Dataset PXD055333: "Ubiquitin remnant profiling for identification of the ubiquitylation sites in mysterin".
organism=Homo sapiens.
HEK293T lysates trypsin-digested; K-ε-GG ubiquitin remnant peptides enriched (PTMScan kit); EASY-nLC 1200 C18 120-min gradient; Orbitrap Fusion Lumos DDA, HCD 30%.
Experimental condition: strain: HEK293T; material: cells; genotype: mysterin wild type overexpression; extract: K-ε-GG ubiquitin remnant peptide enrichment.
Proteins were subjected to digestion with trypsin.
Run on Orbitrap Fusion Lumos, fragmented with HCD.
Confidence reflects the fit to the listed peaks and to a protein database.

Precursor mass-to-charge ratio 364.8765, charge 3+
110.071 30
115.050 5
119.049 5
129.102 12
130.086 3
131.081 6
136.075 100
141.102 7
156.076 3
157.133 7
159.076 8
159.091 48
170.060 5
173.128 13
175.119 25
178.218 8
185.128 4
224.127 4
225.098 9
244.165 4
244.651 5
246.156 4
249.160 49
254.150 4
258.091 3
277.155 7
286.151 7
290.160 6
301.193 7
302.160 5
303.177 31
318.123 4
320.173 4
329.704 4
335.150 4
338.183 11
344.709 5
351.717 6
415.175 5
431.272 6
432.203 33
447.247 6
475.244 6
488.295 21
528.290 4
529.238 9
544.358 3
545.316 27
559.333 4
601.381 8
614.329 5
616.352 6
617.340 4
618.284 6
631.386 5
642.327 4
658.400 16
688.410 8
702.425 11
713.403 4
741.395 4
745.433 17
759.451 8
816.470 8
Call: YIASLK[+114.0429]QR
Probability correct: 99%
Elemental formula: C48H81N15O14 | Theoretical neutral mass: 1091.6087 Da | Precursor mass error: -1.0 ppm | Matched intensity: 45% | Cleavages seen: 6 of 7 | Protein's organism: Homo sapiens | Neutral mass: 1091.608 Da
Annotation: internal AS-CO (131.081), immonium Y (136.075), internal IA-CO (157.133), internal AS (159.076), y1 (175.119), internal IA (185.128), a2 (249.160), b2 (277.155), y2-NH3 (286.151), y2 (303.177), y4++ (329.704), y3-NH3 (528.290), y3 (545.316), y4 (658.400), y5 (745.433), y6 (816.470)